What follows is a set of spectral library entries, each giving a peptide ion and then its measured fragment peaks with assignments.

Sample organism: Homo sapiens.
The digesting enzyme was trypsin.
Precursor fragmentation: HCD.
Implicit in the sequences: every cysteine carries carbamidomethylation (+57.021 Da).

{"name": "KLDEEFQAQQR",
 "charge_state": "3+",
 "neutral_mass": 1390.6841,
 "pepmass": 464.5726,
 "masses": [120.082, 120.090, 129.104, 155.083, 158.094, 175.120, 200.105, 212.141, 223.109, 245.079, 276.136, 286.153, 303.180, 306.666, 311.138, 328.164, 357.215, 361.031, 374.123, 397.188, 414.213, 431.092, 431.239, 468.249, 485.254, 486.259, 502.277, 587.310, 596.287, 597.291, 613.312, 615.304, 630.335, 680.330, 734.379, 744.363, 762.371, 777.405, 779.402, 890.433],
 "heights": [100, 3, 9, 3, 3, 17, 4, 2, 8, 3, 3, 11, 19, 9, 4, 3, 10, 11, 8, 3, 11, 8, 32, 10, 8, 11, 97, 11, 3, 12, 39, 49, 31, 7, 7, 3, 20, 3, 13, 3],
 "ion": ["imm(F)", "", "", "", "y1-NH3", "y1", "QA internal", "", "", "DE internal", "FQ internal", "y2-NH3", "y2", "", "", "QAQ internal", "b3", "", "DEE internal", "", "y3-NH3", "", "y3", "b4-H2O", "y4-NH3", "b4", "y4", "a5", "", "b5-H2O", "y5-NH3", "b5", "y5", "", "a6", "b6-H2O", "b6", "y6", "", "b7"]}
Confidence: 0.99

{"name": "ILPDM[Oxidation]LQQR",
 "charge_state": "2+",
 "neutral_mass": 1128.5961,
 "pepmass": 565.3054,
 "masses": [175.119, 185.092, 199.180, 213.087, 227.175, 296.122, 303.177, 360.122, 411.216, 420.222, 431.237, 443.214, 443.709, 452.221, 473.207, 476.762, 508.763, 544.320, 601.267, 627.357, 691.355, 742.383, 806.381, 839.435, 903.435],
 "heights": [3, 3, 31, 7, 10, 1, 4, 6, 3, 23, 6, 3, 4, 100, 2, 1, 6, 7, 1, 9, 10, 8, 15, 27, 42],
 "ion": ["y1", "PD-CO internal", "a2", "PD internal", "b2", "", "y2", "PDM[Oxidation] internal", "", "y7-CH4SO++", "y3", "y7-H2O++", "y7-NH3++", "y7++", "LPDM[Oxidation] internal", "y8-CH4SO++", "y8++", "y4", "PDM[Oxidation]LQ internal", "y5-CH4SO", "y5", "y6-CH4SO", "y6", "y7-CH4SO", "y7"]}
Confidence: 0.99